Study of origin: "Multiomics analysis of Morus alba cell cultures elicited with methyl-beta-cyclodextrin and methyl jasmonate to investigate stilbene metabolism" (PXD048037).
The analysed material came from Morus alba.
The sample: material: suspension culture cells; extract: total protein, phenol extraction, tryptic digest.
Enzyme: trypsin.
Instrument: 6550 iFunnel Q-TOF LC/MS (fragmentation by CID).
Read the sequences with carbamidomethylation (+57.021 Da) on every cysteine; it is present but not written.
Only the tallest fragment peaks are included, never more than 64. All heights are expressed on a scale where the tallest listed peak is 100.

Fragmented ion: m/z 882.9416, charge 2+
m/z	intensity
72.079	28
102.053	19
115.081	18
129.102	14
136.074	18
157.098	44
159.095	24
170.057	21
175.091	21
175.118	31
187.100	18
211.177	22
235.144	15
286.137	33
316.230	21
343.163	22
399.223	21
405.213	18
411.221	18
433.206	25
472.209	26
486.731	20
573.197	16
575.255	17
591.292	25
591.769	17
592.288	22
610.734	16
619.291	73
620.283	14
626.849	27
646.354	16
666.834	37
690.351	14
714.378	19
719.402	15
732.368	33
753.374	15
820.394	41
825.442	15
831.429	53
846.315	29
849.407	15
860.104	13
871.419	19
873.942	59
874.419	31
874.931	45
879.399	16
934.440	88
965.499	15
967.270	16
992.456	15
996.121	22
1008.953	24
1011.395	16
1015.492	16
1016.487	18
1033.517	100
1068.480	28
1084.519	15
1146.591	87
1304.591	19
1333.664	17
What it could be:
1. GVEFWIVNTDVQAMR, 99%
Calculated monoisotopic mass: 1763.8665 Da; Precursor error: +1.2 ppm; Backbone bonds with an ion: 8 of 14; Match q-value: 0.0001; Order taken from the database: G1-V2, T9-M14
Marked peaks: 1033.517 y_9, 934.440 y_8, 1146.591 y_10, 619.291 b_5, 873.942 precursor-H2O 2+, 831.429 b_7, 157.098 b_2, 820.394 y_7, 666.834 y_11 2+, 732.368 b_6, 286.137 b_3, 874.419 precursor-NH3 2+, 175.118 y_1, 72.079 immonium V, 433.206 b_4, 591.292 a_5, 102.053 immonium E, 1016.487 y_9-NH3, 405.213 a_4, 1015.492 y_9-H2O, 129.102 a_2